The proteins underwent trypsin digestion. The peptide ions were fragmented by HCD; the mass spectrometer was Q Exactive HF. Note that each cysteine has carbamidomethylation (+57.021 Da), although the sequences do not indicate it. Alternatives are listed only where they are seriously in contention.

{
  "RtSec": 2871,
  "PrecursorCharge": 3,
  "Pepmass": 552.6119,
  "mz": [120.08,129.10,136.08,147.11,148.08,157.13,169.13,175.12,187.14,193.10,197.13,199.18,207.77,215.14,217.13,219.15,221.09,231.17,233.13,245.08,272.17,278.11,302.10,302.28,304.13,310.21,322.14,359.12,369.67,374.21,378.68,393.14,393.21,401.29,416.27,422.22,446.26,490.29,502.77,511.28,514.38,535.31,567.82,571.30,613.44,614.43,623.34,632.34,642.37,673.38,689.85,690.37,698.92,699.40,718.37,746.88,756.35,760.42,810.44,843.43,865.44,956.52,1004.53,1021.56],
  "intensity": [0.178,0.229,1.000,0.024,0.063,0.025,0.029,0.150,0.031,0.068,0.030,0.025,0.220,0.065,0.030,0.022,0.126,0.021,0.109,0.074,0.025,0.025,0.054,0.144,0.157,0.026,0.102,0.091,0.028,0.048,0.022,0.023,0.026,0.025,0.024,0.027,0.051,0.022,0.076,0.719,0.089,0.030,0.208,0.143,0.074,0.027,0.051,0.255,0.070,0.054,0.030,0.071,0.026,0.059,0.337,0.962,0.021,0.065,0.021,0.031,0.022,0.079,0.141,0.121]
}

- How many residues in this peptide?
  Number of residues: 14.

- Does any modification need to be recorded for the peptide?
  No, there is none to report.

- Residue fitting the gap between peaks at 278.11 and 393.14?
  Difference 115.03, in line with aspartate (D) (residue mass 115.03).

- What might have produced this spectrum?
  1) YGGDEIPFSPYRVR (0.99)

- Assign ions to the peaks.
  120.08: immonium F, 136.08: immonium Y, 175.12: y1, 193.10: a2, 221.09: b2, 245.08: internal-DE, 278.11: b3, 302.10: internal-GDE, 359.12: internal-GGDE, 393.14: b4, 502.77: y8-NH3++, 511.28: y8++, 567.82: y9++, 623.34: y10-H2O++, 632.34: y10++, 673.38: y5-NH3, 689.85: y11++, 718.37: y12++, 746.88: y13++, 760.42: y6-NH3, 1004.53: y8-NH3, 1021.56: y8

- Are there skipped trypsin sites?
  Cleavage was missed after R12, for a total of 1.

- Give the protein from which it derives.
  Filamin-A (FLNA, P21333), residues 1622 to 1635.